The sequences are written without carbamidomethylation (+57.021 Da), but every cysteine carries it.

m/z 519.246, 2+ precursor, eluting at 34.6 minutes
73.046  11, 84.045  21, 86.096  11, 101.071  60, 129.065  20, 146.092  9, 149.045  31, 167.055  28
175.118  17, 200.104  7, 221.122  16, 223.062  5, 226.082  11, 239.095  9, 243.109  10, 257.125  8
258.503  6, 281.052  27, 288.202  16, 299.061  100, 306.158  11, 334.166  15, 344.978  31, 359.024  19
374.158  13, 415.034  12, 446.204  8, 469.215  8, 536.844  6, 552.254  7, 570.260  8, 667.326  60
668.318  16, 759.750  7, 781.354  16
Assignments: 84.05 -> immonium Q-NH3, 101.07 -> a2, 129.07 -> b2, 175.12 -> y1, 257.13 -> b3, 306.16 -> y2, 334.17 -> y5^2, 446.20 -> y7-H2O^2, 469.22 -> y3, 552.25 -> y4-H2O, 570.26 -> y4, 667.33 -> y5, 781.35 -> y6
ID: GAQNPTYMR - confident, 99%
Mods: none
Molecular formula: C43H68N14O14S
Calculated mass: 1036.4760 Da
Bond coverage: 7 of 8
From protein: N-acetylglucosamine-6-phosphate deacetylase (nagA, A0A0H2ZNU1)
Residues: 138-146
Observed mass: 1036.477 Da

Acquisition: The study's record names Streptococcus pneumoniae TIGR4 and Streptococcus pneumoniae D39. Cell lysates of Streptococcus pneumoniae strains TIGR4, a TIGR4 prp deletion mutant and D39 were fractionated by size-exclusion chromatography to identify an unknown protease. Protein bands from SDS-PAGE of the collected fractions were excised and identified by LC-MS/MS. Conditions of this sample: strain: D39; genotype: wild type; material: cell lysate; extract: size-exclusion fractions 4-5, >10 kDa, SDS-PAGE band. enzyme=trypsin. Instrument: Q Exactive HF.